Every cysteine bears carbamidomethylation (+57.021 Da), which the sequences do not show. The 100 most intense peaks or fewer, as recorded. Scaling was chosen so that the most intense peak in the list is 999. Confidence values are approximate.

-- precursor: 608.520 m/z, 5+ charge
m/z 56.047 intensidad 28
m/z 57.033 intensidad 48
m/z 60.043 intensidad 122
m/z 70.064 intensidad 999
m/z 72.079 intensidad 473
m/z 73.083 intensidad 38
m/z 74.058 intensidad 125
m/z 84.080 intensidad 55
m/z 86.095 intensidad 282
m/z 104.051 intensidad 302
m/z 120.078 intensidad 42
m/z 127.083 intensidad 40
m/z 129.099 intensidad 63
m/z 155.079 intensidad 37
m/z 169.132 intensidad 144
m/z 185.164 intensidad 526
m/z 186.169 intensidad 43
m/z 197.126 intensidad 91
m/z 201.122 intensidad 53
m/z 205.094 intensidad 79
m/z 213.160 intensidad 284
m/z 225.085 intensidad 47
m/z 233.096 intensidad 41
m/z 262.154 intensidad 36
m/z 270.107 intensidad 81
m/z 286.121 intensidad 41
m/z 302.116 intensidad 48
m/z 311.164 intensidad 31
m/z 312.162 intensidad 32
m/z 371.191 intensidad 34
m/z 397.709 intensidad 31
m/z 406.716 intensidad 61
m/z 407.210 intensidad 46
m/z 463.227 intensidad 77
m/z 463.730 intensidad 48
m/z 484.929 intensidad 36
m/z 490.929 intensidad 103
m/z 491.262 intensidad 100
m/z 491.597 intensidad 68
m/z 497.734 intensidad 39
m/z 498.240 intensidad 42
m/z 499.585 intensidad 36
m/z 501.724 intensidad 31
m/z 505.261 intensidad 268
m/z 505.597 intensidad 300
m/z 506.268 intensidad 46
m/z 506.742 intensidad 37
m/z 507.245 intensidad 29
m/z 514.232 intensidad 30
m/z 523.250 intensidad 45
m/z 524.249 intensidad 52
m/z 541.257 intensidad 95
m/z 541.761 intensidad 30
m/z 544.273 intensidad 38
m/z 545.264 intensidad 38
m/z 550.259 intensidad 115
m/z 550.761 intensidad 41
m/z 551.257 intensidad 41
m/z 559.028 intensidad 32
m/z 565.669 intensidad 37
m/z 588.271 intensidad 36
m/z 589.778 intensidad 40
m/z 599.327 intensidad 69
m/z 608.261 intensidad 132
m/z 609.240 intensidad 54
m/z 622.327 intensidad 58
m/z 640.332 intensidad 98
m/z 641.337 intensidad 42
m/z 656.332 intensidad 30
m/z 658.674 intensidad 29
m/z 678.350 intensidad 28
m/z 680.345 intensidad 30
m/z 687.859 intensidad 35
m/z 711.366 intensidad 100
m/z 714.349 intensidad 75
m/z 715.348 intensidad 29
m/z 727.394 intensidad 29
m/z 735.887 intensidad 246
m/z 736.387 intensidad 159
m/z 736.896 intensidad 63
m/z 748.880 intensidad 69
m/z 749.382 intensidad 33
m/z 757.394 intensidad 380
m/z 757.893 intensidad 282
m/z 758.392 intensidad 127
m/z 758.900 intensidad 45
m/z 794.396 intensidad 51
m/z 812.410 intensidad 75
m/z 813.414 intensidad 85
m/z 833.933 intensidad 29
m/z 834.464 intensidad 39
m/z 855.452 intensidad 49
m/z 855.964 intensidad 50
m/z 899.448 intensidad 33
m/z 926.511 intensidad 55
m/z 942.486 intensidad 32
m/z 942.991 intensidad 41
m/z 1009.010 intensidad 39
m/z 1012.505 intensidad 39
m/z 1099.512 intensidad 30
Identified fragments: 262.15 (y2 +SR) | 599.33 (y5 +HSL) | 714.35 (y6 +D) | 813.41 (y7 +V) | 407.21 (y7(2+)) | 926.51 (y8 +L) | 680.35 (y11(2+) +DFK[+43.0058]) | 757.39 (y13(2+) +PG) | 505.26 (y13(3+)) | 855.45 (y15(2+) +PV) | 942.49 (y17(2+) +SS) | 213.16 (b2 +LV) | 748.88 (y13-NH3(2+)) | 834.46 (b9-H2O) | 185.16 (a2) | 201.12 (int. TV) | 233.10 (int. TM) | 270.11 (int. PGD) | 371.19 (int. SSPV) | 60.04 (immonium S) | 70.06 (immonium P) | 72.08 (immonium V) | 86.10 (immonium L/I) | 104.05 (immonium M) | 120.08 (immonium F) | 73.08 (immonium V 13C) | 186.17 (a2 13C) | 505.60 (y13(3+) 13C) | 715.35 (y6 13C) | 749.38 (y13-NH3(2+) 13C) | 757.89 (y13(2+) 13C) | 758.39 (y13(2+) 13C2) | 758.90 (y13(2+) 13C3) | 942.99 (y17(2+) 13C)
Possible sequences:
  LVPPGSTTVATMSSPVPGDFK[+43.0058]LVDHSLSR: very low
Precursor neutral mass: 3037.564 Da

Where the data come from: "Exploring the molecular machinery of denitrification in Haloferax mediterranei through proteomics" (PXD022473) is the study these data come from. The sample is from Haloferax mediterranei ATCC 33500. Protease: trypsin. Spectra were acquired by CID fragmentation.